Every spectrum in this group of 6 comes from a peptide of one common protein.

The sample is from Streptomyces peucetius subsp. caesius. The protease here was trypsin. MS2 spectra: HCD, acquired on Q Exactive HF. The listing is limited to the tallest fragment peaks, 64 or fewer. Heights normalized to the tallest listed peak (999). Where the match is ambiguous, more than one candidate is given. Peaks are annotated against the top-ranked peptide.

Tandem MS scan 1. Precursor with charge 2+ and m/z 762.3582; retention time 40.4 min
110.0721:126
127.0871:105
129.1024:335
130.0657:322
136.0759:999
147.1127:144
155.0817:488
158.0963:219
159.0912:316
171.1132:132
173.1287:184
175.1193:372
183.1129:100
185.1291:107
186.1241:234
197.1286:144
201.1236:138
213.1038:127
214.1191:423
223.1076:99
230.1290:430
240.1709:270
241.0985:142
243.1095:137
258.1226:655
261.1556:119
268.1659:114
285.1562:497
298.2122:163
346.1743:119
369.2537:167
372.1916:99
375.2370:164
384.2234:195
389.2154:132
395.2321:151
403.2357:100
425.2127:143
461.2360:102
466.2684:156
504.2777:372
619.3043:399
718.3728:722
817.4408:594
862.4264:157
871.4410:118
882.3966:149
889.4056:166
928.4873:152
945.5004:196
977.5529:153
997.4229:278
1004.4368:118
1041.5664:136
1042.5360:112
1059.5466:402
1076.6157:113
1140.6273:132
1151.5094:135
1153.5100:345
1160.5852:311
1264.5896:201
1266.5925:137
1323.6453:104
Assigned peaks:
y1: 147.1127
y3: 389.2154
y7: 882.3966
y8: 997.4229
y10: 1153.5100
y11: 1266.5925
b2: 258.1226
y1-H2O: 129.1024
y3-NH3: 372.1916
a2: 230.1290
imm Y: 136.0759
imm W: 159.0912
Top hit: WAIGVDSDQYNQK 98%
Likely co-fragmented peptide: LSYTNQVVDESLR (2+), giving y1 175.1193, b2 201.1236, y3 375.2370, y4 504.2777, y5 619.3043, y6 718.3728, y7 817.4408, y8 945.5004, y9 1059.5466, y10 1160.5852, y11 1323.6453

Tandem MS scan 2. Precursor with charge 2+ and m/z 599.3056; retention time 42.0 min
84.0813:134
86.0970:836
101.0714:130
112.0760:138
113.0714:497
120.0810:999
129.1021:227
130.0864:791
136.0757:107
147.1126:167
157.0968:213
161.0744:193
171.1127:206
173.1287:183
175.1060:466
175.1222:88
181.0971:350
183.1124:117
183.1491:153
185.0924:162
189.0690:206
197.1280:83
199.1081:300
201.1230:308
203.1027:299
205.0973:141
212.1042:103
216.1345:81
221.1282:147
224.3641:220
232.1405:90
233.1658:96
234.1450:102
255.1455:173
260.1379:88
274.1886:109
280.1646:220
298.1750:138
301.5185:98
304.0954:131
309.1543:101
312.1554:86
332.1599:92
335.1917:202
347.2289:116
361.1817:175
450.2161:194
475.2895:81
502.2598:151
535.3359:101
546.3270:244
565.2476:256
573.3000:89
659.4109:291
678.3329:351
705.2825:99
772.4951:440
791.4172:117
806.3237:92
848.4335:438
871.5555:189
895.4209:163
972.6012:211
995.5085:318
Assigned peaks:
y1: 147.1126
y2: 234.1450
y3: 335.1917
y4: 450.2161
y5: 565.2476
y6: 678.3329
y7: 791.4172
y8: 848.4335
y9: 995.5085
b2: 203.1027
y1-H2O: 129.1021
y1-NH3: 130.0864
y2-H2O: 216.1345
b2-H2O: 185.0924
b3-H2O: 332.1599
b5-H2O: 502.2598
a2: 175.1060
int. GL: 171.1127
int. FG: 205.0973
imm K-NH3: 84.0813
imm L/I: 86.0970
imm F: 120.0810
Top hit: TTFGLIDDTSK 99%
Likely co-fragmented peptide: GMDITVVTTATNDDEGR (3+), giving b2 189.0690, y2 232.1405, b3 304.0954, y3 361.1817, y6 705.2825, y7 806.3237

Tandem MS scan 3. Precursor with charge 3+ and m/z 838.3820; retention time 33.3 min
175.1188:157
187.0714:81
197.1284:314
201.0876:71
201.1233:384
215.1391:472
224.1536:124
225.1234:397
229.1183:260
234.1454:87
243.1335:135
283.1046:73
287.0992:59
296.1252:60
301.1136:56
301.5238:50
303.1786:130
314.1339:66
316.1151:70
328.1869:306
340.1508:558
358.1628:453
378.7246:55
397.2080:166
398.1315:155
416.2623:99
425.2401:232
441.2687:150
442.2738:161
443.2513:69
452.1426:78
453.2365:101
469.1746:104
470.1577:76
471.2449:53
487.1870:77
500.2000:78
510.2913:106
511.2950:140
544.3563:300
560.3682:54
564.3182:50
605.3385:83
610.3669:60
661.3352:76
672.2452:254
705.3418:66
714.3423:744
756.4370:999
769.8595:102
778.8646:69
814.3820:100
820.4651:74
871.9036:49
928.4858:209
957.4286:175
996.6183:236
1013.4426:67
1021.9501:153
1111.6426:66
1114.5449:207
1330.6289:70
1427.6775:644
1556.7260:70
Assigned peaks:
y1: 175.1188
y2: 303.1786
y3: 416.2623
y4: 544.3563
y6: 756.4370
y6 2+: 378.7246
y8: 928.4858
y10: 1114.5449
y12: 1330.6289
y13: 1427.6775
y13 2+: 714.3423
y14: 1556.7260
y14 2+: 778.8646
y15 2+: 814.3820
y16 2+: 871.9036
y19 2+: 1021.9501
b2: 243.1335
b3: 358.1628
b4: 471.2449
b9: 957.4286
y13-H2O 2+: 705.3418
y14-H2O 2+: 769.8595
y19-NH3 2+: 1013.4426
b2-H2O: 225.1234
b3-H2O: 340.1508
b4-H2O: 453.2365
a2: 215.1391
a4: 443.2513
int. EG: 187.0714
int. AE: 201.0876
int. LD-CO: 201.1233
int. LD: 229.1183
int. EGN-H2O: 283.1046
int. GND: 287.0992
int. EPS-H2O: 296.1252
int. EGN: 301.1136
int. EPS: 314.1339
int. DAE: 316.1151
int. PSEGE: 500.2000
Top hit: ELDIEGNDAEPSEGEGDPDKIQR 99%

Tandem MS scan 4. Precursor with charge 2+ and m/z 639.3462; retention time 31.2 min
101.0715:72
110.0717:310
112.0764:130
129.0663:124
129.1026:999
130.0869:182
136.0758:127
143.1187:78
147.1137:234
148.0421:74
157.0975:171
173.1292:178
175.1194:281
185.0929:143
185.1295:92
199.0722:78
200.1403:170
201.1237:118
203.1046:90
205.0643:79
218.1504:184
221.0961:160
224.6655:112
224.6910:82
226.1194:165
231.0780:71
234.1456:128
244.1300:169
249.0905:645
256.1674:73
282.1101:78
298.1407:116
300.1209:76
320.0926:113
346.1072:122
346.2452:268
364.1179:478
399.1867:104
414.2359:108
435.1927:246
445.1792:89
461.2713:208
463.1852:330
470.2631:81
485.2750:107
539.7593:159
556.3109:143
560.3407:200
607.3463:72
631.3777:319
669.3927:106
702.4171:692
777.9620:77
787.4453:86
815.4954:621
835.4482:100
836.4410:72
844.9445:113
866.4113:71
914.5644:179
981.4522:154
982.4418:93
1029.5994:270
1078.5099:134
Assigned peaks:
y1: 147.1137
y2: 218.1504
y3: 346.2452
y4: 461.2713
y5: 560.3407
y6: 631.3777
y7: 702.4171
y8: 815.4954
y9: 914.5644
y10: 1029.5994
b2: 249.0905
b3: 364.1179
b4: 463.1852
y1-H2O: 129.1026
y1-NH3: 130.0869
y2-H2O: 200.1403
y2-NH3: 201.1237
b2-CH4SO: 185.0929
b2-H2O: 231.0780
b3-CH4SO: 300.1209
b3-H2O: 346.1072
b4-CH4SO: 399.1867
b4-H2O: 445.1792
a2: 221.0961
a4: 435.1927
p-CH4SO 2+: 607.3463
int. IA: 185.1295
int. DK: 244.1300
int. IAA: 256.1674
int. AVDK: 414.2359
Top hit: M(ox)TDVIAAVDKAK 99%

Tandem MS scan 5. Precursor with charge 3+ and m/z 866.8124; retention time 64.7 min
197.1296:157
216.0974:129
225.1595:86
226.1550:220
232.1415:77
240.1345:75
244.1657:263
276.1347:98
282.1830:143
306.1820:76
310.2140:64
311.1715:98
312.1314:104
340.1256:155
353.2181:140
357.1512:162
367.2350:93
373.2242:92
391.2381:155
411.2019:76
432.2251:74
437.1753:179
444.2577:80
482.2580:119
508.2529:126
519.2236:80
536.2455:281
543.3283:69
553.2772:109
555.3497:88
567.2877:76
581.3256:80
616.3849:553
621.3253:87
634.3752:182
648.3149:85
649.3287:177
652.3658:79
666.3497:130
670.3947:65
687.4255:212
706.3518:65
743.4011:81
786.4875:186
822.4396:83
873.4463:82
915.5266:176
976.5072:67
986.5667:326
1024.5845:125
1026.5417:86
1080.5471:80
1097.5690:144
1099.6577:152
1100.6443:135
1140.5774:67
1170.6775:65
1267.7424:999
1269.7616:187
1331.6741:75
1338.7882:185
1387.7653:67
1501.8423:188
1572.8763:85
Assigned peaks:
y2: 244.1657
y3: 391.2381
y5: 616.3849
y6: 687.4255
y7: 786.4875
y8: 915.5266
y9: 986.5667
y10: 1099.6577
y11: 1170.6775
y12: 1267.7424
y12 2+: 634.3752
y13: 1338.7882
y14: 1501.8423
y15: 1572.8763
b4: 357.1512
b6: 553.2772
b7: 666.3497
b9: 822.4396
b11: 1026.5417
b12: 1097.5690
b14: 1331.6741
y2-H2O: 226.1550
y3-H2O: 373.2242
y6-NH3: 670.3947
b4-NH3: 340.1256
b5-NH3: 437.1753
b6-NH3: 536.2455
b7-NH3: 649.3287
b8-NH3: 706.3518
b12-NH3: 1080.5471
int. PV: 197.1296
int. APA: 240.1345
int. GFA: 276.1347
int. PAI: 282.1830
int. PVI: 310.2140
int. NPV: 311.1715
int. APAI: 353.2181
int. PVIG: 367.2350
int. APKF: 444.2577
int. PAIAE: 482.2580
int. PAIAEV: 581.3256
Top hit: AGNNPVIGVGFAYAPAIAEVAPKFPK 99%

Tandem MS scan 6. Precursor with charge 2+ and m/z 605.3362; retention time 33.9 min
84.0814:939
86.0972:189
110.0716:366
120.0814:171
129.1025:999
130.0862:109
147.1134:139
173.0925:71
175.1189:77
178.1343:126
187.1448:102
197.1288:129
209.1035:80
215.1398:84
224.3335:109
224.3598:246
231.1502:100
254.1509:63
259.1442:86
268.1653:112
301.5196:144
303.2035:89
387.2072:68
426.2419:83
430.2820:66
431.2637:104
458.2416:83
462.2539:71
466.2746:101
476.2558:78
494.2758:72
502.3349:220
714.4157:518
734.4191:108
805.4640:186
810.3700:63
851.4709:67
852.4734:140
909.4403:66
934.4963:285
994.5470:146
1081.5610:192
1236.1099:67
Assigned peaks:
y1: 147.1134
y3: 303.2035
y4: 431.2637
y7: 734.4191
y8: 805.4640
y9: 934.4963
y10: 1081.5610
b4: 476.2558
y1-H2O: 129.1025
y1-NH3: 130.0862
b2-NH3: 259.1442
b3-H2O: 387.2072
b4-H2O: 458.2416
imm K-NH3: 84.0814
imm F: 120.0814
Top hit: KFEAGFVQGVK 99%

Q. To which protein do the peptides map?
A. BMP family ABC transporter substrate-binding protein (OGH68_22815, A0ABY6IAH3).

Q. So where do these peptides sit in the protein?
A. ELDIEGNDAEPSEGEGDPDKIQR (70-92), AGNNPVIGVGFAYAPAIAEVAPKFPK (99-124), TTFGLIDDTSK (125-135), KFEAGFVQGVK (180-190), WAIGVDSDQYNQK (254-266), MTDVIAAVDKAK (325-336).

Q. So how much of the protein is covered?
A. Residue count: 96 covered of 350 total (27%).